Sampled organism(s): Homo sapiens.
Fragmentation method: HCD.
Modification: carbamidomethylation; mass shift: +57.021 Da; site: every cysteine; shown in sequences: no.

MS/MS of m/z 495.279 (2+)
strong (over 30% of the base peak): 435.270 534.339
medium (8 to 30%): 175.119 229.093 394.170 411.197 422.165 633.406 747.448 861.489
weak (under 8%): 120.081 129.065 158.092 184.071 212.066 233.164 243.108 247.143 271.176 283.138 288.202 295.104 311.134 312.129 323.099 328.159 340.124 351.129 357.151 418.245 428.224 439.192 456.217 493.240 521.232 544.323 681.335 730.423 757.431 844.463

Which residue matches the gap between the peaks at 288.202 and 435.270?
With a residue mass of 147.068, phenylalanine (F) matches the gap of 147.068.

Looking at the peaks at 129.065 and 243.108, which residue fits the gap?
Difference 114.043, in line with asparagine (N) (residue mass 114.043).

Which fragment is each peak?
175.12 y1; 288.20 y2; 435.27 y3; 534.34 y4; 633.41 y5; 747.45 y6; 861.49 y7; 129.07 b2; 243.11 b3; 357.15 b4; 456.22 b5; 158.09 y1-NH3; 271.18 y2-NH3; 418.25 y3-NH3; 730.42 y6-NH3; 844.46 y7-NH3; 340.12 b4-NH3; 439.19 b5-NH3; 428.22 a5; 229.09 internal NN; 247.14 internal VF; 328.16 internal NNV; 120.08 imm. F

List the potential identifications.
GANNVVFIR [firm]